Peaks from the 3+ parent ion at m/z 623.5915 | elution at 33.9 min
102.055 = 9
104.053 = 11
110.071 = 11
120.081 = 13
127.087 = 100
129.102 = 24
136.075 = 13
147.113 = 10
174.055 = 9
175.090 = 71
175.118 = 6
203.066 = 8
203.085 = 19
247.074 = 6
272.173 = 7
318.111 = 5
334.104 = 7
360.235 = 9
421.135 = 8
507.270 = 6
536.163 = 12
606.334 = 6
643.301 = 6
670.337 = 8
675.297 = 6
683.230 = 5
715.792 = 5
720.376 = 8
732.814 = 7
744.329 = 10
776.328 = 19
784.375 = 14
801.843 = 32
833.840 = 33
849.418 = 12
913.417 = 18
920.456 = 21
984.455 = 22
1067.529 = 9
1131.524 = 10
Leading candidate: AMDSDW(+31.99)FAENYM(+15.99)GRK
Confidence: 0.90
Modified residues: dioxidation on W6 and oxidation on M12
Chemical formula: C79H113N21O28S2
Theoretical neutral mass: 1867.7505 Da
Precursor error: +1.1 ppm
Matched intensity: 77%
Bonds covered: 12 of 14
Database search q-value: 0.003
Protein: Trifunctional enzyme subunit beta, mitochondrial (HADHB, P55084)
Location: 392-406
Measured neutral mass: 1867.753 Da
Stretches of unproven order: A1-M2, G13-R14
Matched peaks:
102.055: E immonium
104.053: M immonium
120.081: F immonium
129.102: y1-H2O
136.075: Y immonium
147.113: y1
175.090: a2
203.066: DS internal
203.085: b2
247.074: MD internal
318.111: b3
334.104: DW(+31.99) internal
360.235: y3
421.135: SDW(+31.99) internal
507.270: y4
536.163: DSDW(+31.99) internal
606.334: y5-CH4SO
643.301: y10-CH4SO^2+
670.337: y5
675.297: y10^2+
720.376: y6-CH4SO
732.814: y11^2+
744.329: y12-CH4SO^2+
776.328: y12^2+
784.375: y6
801.843: y13-CH4SO^2+
833.840: y13^2+
849.418: y7-CH4SO
913.417: y7
920.456: y8-CH4SO
984.455: y8
1067.529: y9-CH4SO
1131.524: y9

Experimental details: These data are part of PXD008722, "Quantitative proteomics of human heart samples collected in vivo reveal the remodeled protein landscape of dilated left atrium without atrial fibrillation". Sample species: Homo sapiens. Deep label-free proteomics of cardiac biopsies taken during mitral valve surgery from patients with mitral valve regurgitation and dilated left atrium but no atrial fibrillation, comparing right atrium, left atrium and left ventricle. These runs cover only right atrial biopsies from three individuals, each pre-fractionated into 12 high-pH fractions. The sample: material: right atrium biopsy; clinical group: mitral valve regurgitation; fraction: 9. Digestion was done with trypsin. Fragmentation was carried out by HCD, with Q Exactive as the instrument.